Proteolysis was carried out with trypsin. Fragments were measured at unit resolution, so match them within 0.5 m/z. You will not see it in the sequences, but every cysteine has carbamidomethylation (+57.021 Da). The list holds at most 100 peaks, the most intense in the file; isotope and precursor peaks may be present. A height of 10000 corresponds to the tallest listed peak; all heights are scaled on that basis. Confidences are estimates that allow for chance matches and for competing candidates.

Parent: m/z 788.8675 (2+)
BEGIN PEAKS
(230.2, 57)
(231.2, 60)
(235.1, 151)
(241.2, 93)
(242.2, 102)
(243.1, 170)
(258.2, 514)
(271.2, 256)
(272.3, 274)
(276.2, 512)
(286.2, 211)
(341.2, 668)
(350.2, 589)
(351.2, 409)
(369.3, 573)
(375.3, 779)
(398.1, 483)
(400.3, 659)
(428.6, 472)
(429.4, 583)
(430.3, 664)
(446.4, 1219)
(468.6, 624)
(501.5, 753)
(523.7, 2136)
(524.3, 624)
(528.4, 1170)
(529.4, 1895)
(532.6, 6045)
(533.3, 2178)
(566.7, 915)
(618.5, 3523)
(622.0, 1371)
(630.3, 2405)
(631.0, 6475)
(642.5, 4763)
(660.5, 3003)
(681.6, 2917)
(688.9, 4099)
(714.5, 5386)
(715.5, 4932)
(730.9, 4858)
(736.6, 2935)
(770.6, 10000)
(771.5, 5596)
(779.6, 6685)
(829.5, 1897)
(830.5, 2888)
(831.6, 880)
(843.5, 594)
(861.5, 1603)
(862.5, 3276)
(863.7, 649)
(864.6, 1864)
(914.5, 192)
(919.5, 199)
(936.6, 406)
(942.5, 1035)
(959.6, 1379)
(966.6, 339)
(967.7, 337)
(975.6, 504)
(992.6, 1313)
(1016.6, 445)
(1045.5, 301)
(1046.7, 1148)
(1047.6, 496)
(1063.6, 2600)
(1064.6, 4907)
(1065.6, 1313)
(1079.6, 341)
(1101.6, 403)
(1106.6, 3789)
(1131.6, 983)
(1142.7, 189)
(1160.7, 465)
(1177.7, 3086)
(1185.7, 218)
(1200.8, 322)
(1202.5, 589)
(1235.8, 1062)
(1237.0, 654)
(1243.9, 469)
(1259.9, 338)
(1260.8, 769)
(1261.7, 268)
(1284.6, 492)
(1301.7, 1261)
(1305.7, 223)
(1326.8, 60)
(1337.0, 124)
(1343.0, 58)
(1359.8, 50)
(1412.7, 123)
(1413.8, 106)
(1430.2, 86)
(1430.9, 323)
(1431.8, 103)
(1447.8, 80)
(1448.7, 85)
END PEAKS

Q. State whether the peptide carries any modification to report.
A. Yes. To report: oxidation on M8.

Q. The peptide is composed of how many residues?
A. Number of residues: 15.

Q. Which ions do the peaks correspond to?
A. 276.2 (y2) | 375.3 (y3) | 446.4 (y4) | 618.5 (y6) | 864.6 (y8) | 992.6 (y9) | 1106.6 (y10) | 1177.7 (y11) | 1305.7 (y12) | 688.9 (y13(2+)) | 272.3 (b3) | 400.3 (b4) | 959.6 (b9) | 1016.6 (b10) | 1131.6 (b11) | 1202.5 (b12) | 1301.7 (b13) | 258.2 (y2-18) | 429.4 (y4-17) | 975.6 (y9-17) | 1160.7 (y11-17) | 843.5 (b8-17) | 942.5 (b9-17) | 1185.7 (b12-17) | 1284.6 (b13-17) | 779.6 (parent-18(2+))

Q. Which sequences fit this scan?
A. AEAQANQM[+15.9949]VGDAVEK
How sure: confident, 99%

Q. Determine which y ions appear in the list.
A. y2, y3, y4, y6, y8, y9, y10, y11, y12 and y13.